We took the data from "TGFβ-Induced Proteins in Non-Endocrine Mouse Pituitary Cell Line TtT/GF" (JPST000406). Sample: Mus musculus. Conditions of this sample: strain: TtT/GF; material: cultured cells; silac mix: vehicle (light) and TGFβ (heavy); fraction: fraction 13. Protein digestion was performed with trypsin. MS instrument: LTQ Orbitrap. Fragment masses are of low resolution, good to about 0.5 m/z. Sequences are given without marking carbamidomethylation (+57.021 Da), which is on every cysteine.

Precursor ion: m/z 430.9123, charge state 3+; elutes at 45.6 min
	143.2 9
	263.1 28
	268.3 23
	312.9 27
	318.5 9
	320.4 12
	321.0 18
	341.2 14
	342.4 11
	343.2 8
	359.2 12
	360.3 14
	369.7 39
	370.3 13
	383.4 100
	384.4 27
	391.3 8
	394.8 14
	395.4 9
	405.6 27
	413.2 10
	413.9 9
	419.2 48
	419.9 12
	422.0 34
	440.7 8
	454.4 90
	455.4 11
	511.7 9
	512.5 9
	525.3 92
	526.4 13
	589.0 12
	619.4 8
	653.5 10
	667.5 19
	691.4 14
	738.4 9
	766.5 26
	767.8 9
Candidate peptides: {"FLHGVIVAADSR(+6)": "very high"}
Explained intensity: 59% | Cleavages seen: 6 of 11 | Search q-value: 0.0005 | Protein: Proteasome subunit beta type-5 (Psmb5, O55234) | Protein positions: 67-78 | Species: Mus musculus | Order not shown by the fragments: F1-V5, S11-R12
Labelled peaks:
268.3: y2 +SR(+6)
383.4: y3 +D
454.4: y4 +A
525.3: y5 +A
312.9: y6²⁺ +V
369.7: y7²⁺ +I
667.5: b6
766.5: b7 +V
370.3: a3
419.2: y8²⁺ or b8²⁺
384.4: y3 iso1
526.4: y5 iso1